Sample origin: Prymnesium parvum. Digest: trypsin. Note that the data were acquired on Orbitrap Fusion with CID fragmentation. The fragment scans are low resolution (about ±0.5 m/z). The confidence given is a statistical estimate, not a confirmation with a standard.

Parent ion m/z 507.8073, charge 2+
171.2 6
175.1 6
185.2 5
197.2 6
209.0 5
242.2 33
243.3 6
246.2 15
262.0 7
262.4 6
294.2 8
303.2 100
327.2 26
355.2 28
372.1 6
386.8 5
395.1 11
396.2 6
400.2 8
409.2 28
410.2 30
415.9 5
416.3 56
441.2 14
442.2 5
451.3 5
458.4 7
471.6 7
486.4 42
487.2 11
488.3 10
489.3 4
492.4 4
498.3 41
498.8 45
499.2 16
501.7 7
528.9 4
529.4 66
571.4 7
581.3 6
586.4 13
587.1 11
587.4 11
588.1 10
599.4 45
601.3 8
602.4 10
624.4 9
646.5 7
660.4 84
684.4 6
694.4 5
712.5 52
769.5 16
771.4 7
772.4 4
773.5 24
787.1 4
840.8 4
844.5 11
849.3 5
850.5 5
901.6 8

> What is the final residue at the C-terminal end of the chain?
Arginine, R.

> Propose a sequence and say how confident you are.
LGALMLLGAR 99%

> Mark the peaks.
175.1 = y1, 246.2 = y2, 303.2 = y3, 416.3 = y4, 529.4 = y5, 660.4 = y6, 773.5 = y7, 844.5 = y8, 901.6 = y9, 451.3 = y9++, 171.2 = b2, 242.2 = b3, 355.2 = b4, 486.4 = b5, 599.4 = b6, 712.5 = b7, 769.5 = b8, 581.3 = b6-H2O, 694.4 = b7-H2O, 327.2 = a4, 498.8 = precursor-H2O++, 487.2 = b5 iso1

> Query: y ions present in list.
y1, y2, y3, y4, y5, y6, y7, y8 and y9.

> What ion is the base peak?
The peak at m/z 303.2 is the ion y3, which here means the last 3 residues (GAR), charge 1+.

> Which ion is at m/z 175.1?
m/z 175.1, ion y1, the last residue (R), charge 1+.

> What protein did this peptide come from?
Uncharacterized protein (AB1Y20_014294, A0AB34IFV0), residues 1060 to 1069.